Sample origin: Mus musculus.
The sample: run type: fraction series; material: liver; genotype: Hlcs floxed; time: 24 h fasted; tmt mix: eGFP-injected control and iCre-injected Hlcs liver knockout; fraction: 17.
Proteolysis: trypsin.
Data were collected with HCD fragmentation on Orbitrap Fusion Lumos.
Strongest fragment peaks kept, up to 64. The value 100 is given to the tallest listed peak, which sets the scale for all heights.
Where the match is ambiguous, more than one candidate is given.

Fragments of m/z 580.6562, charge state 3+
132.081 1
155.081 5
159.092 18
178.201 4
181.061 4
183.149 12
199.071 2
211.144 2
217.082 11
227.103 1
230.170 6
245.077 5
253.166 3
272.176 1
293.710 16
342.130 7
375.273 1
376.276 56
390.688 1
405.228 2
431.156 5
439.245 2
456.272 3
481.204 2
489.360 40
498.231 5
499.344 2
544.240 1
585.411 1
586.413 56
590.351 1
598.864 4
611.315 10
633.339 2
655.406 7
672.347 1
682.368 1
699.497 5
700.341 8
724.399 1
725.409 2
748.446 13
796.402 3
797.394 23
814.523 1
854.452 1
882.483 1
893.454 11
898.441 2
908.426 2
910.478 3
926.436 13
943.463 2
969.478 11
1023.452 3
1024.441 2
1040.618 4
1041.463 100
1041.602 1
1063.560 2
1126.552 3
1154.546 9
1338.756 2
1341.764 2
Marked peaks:
mz,ion
376.276,y1
489.360,y2
586.413,y3
293.710,y3^2+
699.497,y4
814.523,y5
1040.618,y7
598.864,y8^2+
655.406,y9^2+
748.446,y10^2+
245.077,b2
431.156,b3
544.240,b4
700.341,b5
797.394,b6
926.436,b7
1041.463,b8
1154.546,b9
590.351,y8-17^2+
390.688,b6-17^2+
908.426,b7-18
1023.452,b8-18
1024.441,b8-17
217.082,a2
672.347,a5
898.441,a7
1126.552,a9
183.149,LP-28 internal
211.144,LP internal
227.103,PE internal
342.130,PED internal
456.272,WLR internal
498.231,RPED internal
159.092,immonium W
230.170,whole tag
ID: DEWLRPEDLPIK(+229.16)
Confidence: 0.99
Matched intensity: 84% | Bonds covered: 10 of 11 | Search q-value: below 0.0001 | Protein match: Serine--tRNA ligase, cytoplasmic (Sars1, P26638) | Location: 282-293 | Protein's organism: Mus musculus | Measured neutral mass: 1738.947 Da